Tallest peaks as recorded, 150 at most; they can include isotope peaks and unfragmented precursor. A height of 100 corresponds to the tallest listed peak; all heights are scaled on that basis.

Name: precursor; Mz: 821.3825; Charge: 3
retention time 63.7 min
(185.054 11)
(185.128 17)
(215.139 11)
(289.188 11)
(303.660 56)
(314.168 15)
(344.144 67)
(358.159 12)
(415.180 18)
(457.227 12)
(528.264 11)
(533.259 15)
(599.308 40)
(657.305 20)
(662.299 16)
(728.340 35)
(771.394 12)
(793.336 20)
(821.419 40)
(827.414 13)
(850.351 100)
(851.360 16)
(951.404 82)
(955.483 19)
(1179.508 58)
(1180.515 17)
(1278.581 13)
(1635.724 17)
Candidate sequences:
* DDLAELAVDELVDLTGMEEDAAK 0.90
Error: -6.5 ppm; Backbone bonds with an ion: 13 of 22; Source protein: Transcription termination/antitermination protein NusA (nusA, A0A2S8IBX2)
Assignments: 289.188 y3; 533.259 y5; 662.299 y6; 793.336 y7; 850.351 y8; 951.404 y9; 1179.508 y11; 1278.581 y12; 1635.724 y15; 344.144 b3; 415.180 b4; 657.305 b6; 728.340 b7; 827.414 b8; 185.128 int. LA; 215.139 int. LT; 314.168 int. LAE; 358.159 int. DEL; 457.227 int. VDEL; 851.360 y8 isotope; 1180.515 y11 isotope

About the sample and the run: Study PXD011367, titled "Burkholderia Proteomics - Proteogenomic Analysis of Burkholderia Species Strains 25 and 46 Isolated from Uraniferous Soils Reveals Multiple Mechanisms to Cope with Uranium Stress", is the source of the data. Biological source: Burkholderia sp. H5.7(2011). The sample: strain: SRS-46; genome: SAMN08567954; material: cells; treatment: untreated (no uranium); dose: 0 µM uranium; time: 1 day; medium: 4 M medium with 0.04% yeast extract. Cleaved with trypsin. Instrument used: Q Exactive.